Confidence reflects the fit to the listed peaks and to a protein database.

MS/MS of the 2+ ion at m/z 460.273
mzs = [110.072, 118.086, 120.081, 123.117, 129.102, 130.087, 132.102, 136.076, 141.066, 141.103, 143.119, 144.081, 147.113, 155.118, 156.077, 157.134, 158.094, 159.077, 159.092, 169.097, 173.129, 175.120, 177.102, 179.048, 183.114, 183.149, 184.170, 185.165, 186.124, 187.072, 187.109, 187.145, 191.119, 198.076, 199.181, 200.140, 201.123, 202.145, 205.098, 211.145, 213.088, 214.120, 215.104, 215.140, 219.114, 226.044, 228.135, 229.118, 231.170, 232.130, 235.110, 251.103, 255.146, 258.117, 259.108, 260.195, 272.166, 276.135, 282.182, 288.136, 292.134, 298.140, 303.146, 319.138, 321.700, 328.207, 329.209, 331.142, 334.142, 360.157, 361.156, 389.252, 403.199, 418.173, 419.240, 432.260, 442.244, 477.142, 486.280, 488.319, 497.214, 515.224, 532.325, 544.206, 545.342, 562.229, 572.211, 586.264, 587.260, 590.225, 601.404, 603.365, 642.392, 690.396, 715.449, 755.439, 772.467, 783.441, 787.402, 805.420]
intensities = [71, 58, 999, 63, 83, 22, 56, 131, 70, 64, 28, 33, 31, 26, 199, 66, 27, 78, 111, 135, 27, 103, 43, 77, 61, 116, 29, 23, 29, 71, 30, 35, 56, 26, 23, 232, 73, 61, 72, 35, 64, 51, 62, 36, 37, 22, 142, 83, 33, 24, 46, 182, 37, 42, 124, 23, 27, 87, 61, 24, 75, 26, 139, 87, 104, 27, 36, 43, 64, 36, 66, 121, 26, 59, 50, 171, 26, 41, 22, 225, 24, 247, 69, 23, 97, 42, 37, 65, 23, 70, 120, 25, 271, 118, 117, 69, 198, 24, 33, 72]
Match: FGNLVTIR
Confidence: 99%
Modifications: none; Calculated monoisotopic mass: 918.5287 Da; Backbone bonds with an ion: 6 of 7; Protein's organism: Danio rerio; Precursor neutral mass: 918.531 Da; Termini: one end was not made by the enzyme; Order taken from the database: T6-I7
Marked peaks:
  120.081 immonium F
  158.094 y1-NH3
  175.120 y1
  177.102 a2
  205.098 b2
  319.138 b3
  389.252 y3
  488.319 y4
  601.404 y5
  715.449 y6
  755.439 y7-NH3
  772.467 y7

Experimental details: The sample derives from Danio rerio. Conditions of this sample: material: gut; genotype: wild type. Proteins were cut into peptides with trypsin. MS2 spectra: HCD, acquired on Orbitrap Exploris 480.